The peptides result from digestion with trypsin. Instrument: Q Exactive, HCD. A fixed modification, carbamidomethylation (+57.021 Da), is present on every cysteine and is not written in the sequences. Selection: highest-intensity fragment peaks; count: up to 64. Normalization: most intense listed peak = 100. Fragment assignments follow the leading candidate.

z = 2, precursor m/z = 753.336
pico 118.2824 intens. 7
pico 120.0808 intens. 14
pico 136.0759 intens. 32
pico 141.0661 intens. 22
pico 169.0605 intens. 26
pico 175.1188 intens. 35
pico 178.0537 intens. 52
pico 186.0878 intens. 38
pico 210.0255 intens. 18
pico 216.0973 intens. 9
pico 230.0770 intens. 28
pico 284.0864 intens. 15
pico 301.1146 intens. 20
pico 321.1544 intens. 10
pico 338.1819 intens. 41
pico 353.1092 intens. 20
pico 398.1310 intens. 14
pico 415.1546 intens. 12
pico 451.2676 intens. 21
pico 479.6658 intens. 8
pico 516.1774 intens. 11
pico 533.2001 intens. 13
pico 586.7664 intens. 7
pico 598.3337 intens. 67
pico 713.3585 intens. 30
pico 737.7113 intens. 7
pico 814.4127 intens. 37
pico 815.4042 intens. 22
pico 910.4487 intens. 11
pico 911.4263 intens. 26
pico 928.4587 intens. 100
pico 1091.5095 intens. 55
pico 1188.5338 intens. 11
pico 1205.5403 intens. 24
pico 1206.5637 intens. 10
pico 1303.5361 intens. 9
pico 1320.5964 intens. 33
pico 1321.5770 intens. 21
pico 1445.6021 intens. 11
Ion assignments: 175.1188 y1, 338.1819 y2, 451.2676 y3, 598.3337 y4, 713.3585 y5, 814.4127 y6, 928.4587 y7, 1091.5095 y8, 1205.5403 y9, 1320.5964 y10, 186.0878 b2, 301.1146 b3, 415.1546 b4, 321.1544 y2-NH3, 910.4487 y7-H2O, 911.4263 y7-NH3, 1188.5338 y9-NH3, 1303.5361 y10-NH3, 169.0605 b2-NH3, 284.0864 b3-NH3, 398.1310 b4-NH3, 216.0973 internal-NT, 230.0770 internal-ND, 120.0808 immonium F, 136.0759 immonium Y
Top candidate: ANDNYNTDFIYR (confidence 99%)
Modifications: none | Theoretical neutral mass: 1504.6583 Da | Bonds covered: 10 of 11 | Measured neutral mass: 1504.657 Da | Order not fixed by the main ion series: A1-N2